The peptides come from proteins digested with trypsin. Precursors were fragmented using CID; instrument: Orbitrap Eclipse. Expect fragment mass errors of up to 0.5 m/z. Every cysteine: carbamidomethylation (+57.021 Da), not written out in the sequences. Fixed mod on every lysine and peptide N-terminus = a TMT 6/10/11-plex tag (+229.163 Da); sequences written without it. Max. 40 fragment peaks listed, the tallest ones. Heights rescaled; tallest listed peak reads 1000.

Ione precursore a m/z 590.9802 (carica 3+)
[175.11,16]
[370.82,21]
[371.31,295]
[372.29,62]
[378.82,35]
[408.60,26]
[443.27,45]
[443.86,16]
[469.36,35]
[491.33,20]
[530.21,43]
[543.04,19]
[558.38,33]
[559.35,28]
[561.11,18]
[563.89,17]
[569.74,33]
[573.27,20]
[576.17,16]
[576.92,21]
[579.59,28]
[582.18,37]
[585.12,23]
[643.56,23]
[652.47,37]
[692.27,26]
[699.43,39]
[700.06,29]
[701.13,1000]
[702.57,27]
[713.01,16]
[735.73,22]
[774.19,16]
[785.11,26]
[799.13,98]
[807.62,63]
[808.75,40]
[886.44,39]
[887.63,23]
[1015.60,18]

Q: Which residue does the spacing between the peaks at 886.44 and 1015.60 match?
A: The spacing comes out at 129.16. That corresponds to glutamate (E), residue mass 129.04.

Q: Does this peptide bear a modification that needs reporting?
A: No reportable modification.

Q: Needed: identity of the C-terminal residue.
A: Arginine (R).

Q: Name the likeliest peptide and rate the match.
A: VSNIQDENRDPVR [0.99]

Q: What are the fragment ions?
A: y1 at 175.11; y3 at 371.31; y6²⁺ at 378.82; y7²⁺ at 443.27; b3 at 530.21; b6 at 886.44; b7 at 1015.60; b10²⁺ at 701.13; b12²⁺ at 799.13; precursor-H2O³⁺ at 585.12; y3+i at 372.29; b6+i at 887.63